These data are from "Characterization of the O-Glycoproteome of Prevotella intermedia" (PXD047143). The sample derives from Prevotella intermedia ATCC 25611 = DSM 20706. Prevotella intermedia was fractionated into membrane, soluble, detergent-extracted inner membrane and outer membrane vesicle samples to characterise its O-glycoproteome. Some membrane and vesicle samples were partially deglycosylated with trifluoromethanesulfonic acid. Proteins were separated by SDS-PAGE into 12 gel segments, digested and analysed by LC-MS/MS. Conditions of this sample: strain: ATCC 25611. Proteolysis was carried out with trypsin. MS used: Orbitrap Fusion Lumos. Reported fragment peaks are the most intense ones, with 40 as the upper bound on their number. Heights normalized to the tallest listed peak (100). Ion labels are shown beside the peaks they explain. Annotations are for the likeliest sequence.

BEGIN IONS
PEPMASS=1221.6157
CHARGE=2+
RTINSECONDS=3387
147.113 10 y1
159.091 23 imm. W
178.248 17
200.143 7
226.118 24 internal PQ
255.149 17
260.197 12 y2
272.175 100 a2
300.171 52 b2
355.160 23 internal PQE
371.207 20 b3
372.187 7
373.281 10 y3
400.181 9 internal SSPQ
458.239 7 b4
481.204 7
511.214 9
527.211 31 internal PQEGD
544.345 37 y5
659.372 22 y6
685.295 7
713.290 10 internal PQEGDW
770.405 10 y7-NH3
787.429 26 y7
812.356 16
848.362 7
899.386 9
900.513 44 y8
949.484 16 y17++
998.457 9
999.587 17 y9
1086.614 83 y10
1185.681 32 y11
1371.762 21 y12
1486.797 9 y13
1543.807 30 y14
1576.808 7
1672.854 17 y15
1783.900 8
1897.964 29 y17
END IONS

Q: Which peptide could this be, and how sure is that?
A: {"WIASSPQEGDWVSVLQDGNILK": 0.99}

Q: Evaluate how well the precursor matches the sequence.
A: Since the calculated m/z is 1221.6186, the error works out to -2.4 ppm.

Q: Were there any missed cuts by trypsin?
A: No, none.

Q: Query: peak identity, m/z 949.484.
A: At m/z 949.484: y17++, corresponding to the last 17 residues (PQEGDWVSVLQDGNILK), charge 2+.

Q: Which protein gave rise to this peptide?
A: BACON domain-containing protein (CTM59_04120, A0A2M8TMX7), residues 60 to 81; the same sequence is also encoded elsewhere (other genes: 12).